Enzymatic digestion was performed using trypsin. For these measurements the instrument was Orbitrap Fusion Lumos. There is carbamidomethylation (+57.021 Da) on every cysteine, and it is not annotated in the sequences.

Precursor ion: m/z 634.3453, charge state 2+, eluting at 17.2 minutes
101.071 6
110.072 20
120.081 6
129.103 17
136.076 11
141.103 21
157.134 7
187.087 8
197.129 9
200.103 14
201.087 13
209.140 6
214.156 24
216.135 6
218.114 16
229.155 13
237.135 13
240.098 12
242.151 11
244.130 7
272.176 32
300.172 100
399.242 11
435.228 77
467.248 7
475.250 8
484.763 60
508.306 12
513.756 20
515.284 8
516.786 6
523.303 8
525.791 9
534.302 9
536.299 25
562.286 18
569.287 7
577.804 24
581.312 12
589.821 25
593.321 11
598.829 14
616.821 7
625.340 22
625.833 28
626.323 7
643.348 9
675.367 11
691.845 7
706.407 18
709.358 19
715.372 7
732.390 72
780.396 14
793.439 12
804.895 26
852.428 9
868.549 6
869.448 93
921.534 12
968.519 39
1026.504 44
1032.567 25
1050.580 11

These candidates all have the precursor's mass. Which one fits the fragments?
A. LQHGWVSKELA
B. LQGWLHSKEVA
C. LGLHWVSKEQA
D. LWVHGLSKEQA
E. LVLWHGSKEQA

Best fit: D

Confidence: high, 99%
Explained peaks: 101.071 -> imm(Q); 110.072 -> imm(H); 200.103 -> y2-H2O+; 201.087 -> y2-NH3+; 209.140 -> internal VH-CO; 216.135 -> internal SK; 218.114 -> y2+; 237.135 -> internal VH; 272.176 -> a2+; 300.172 -> b2+; 399.242 -> b3+; 435.228 -> y8++; 475.250 -> y4+; 484.763 -> y9++; 508.306 -> a4+; 516.786 -> b9-H2O++; 525.791 -> b9++; 536.299 -> b4+; 562.286 -> y5+; 569.287 -> y10-NH3++; 577.804 -> y10++; 581.312 -> b10-NH3++; 589.821 -> b10++; 593.321 -> b5+; 625.340 -> p-H2O++; 625.833 -> p-NH3++; 675.367 -> y6+; 706.407 -> b6+; 732.390 -> y7+; 793.439 -> b7+; 852.428 -> y8-NH3+; 869.448 -> y8+; 921.534 -> b8+; 968.519 -> y9+; 1032.567 -> b9-H2O+; 1050.580 -> b9+